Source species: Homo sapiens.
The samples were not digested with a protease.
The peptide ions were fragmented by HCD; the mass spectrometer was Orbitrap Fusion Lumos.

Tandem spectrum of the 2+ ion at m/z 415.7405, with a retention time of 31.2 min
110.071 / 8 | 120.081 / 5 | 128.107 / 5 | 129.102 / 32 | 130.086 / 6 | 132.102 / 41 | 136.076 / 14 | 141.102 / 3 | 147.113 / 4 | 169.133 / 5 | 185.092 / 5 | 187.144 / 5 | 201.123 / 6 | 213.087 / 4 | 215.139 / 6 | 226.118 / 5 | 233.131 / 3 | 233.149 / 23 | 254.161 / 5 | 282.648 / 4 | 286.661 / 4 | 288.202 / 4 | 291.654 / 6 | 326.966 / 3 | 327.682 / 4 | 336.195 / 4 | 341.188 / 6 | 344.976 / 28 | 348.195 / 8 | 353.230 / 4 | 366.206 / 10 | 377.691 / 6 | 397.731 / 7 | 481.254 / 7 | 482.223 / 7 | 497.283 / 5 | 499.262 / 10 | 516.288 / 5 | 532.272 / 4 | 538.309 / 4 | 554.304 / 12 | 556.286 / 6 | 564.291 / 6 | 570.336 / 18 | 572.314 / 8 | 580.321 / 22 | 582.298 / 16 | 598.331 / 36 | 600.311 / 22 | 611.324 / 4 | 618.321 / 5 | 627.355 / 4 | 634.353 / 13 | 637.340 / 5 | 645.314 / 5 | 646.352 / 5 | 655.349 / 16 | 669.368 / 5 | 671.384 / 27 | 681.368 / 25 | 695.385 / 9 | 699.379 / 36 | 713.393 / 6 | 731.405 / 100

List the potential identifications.
VPRSGTTL
ID confidence: high

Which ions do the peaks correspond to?
y7 (731.405), y1 (132.102), b7 (699.379), b6 (598.331), a7 (671.384), b7-H2O (681.368), y2 (233.149), b6-H2O (580.321), int PRSGTT (600.311), a6 (570.336), y6 (634.353), y7++ (366.206), int PRSGT (499.262), b7-H2O++ (341.188), y2-H2O (215.139), y7-H2O (713.393), b5 (497.283), a2 (169.133), int PR (254.161), b3 (353.230)

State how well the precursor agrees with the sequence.
The calculated m/z is 415.7402, so the error is +0.8 ppm.